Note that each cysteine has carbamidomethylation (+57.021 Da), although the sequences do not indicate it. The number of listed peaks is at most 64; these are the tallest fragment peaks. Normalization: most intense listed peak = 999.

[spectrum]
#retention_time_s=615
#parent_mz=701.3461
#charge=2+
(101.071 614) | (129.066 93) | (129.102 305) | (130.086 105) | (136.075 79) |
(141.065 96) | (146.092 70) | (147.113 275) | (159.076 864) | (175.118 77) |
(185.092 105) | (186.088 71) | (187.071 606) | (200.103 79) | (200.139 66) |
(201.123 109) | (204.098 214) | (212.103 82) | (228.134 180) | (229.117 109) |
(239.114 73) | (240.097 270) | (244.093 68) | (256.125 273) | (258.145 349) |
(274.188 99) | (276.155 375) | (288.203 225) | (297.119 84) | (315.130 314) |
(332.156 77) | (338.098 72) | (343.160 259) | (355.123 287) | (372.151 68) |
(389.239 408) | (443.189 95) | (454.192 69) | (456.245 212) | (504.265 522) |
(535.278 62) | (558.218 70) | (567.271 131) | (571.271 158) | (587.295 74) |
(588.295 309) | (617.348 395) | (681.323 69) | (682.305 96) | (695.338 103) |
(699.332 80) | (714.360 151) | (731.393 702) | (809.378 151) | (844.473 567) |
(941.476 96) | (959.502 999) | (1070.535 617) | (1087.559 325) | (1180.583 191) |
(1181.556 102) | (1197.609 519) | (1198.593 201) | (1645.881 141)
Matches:
1. DAQQDLNLDIEK [99%]
Molecular formula: C58H96N16O24; Calculated mass: 1400.6783 Da; Observed mass: 1400.678 Da; Residues the ladder does not order: D1-A2
Marked peaks: 101.07 imm(Q); 129.10 y1-H2O; 130.09 y1-NH3; 147.11 y1; 159.08 a2; 187.07 b2; 200.10 int. AQ; 200.14 int. LN-CO; 201.12 int. DL-CO; 228.13 int. LN; 229.12 int. DL; 244.09 int. QD; 258.15 y2-H2O; 276.16 y2; 297.12 b3-H2O; 315.13 b3; 343.16 int. DLN; 372.15 int. QQD; 389.24 y3; 443.19 b4; 456.25 int. DLNL; 504.27 y4; 535.28 y9-H2O++; 558.22 b5; 617.35 y5; 714.36 y6-NH3; 731.39 y6; 844.47 y7; 959.50 y8; 1070.54 y9-NH3; 1087.56 y9; 1197.61 y10-H2O; 1198.59 y10-NH3

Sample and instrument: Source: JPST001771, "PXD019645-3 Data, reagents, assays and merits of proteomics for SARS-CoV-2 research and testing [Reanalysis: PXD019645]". Protease used: trypsin. For these measurements the instrument was Orbitrap Fusion Lumos.